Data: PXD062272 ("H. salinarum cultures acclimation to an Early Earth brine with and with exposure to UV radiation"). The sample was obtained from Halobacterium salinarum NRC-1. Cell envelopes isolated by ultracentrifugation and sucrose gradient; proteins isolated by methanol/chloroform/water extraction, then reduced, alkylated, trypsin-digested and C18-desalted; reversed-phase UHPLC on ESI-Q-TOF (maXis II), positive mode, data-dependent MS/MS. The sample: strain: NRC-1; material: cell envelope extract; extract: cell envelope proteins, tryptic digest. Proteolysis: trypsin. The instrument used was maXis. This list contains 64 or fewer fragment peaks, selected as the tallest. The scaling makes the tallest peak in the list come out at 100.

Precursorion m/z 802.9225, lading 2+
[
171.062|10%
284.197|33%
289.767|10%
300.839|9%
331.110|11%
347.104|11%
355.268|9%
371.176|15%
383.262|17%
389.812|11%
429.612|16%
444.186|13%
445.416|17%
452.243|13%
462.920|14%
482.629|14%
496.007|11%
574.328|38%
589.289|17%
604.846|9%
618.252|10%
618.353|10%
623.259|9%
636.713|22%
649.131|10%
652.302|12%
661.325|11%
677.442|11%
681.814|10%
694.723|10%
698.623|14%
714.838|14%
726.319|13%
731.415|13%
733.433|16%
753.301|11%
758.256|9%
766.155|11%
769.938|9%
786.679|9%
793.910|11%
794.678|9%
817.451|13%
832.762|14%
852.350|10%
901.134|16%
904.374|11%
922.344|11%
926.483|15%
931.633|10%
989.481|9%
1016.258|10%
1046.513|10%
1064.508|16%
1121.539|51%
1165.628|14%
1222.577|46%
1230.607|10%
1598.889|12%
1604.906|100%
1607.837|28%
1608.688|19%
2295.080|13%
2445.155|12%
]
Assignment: VALVTGC[Carbamidomethyl]SSGVGAATVR - 0.90
Elemental formula: C66H117N21O23S
Theoretical neutral mass: 1603.8352 Da
Error: -3.0 ppm
Explained intensity: 25%
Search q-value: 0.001
Source protein: Oxidoreductase (yusZ3, Q9HS80)
Location: 4-20
Organism: Halobacterium salinarum
Observed mass: 1603.830 Da
Annotation: {"y6": 574.328, "y9": 817.451, "y11": 1064.508, "y12": 1121.539, "y13": 1222.577, "y14++": 661.325, "b3": 284.197, "b4": 383.262, "b14": 1230.607, "a4": 355.268, "precursor-H2O++": 793.910}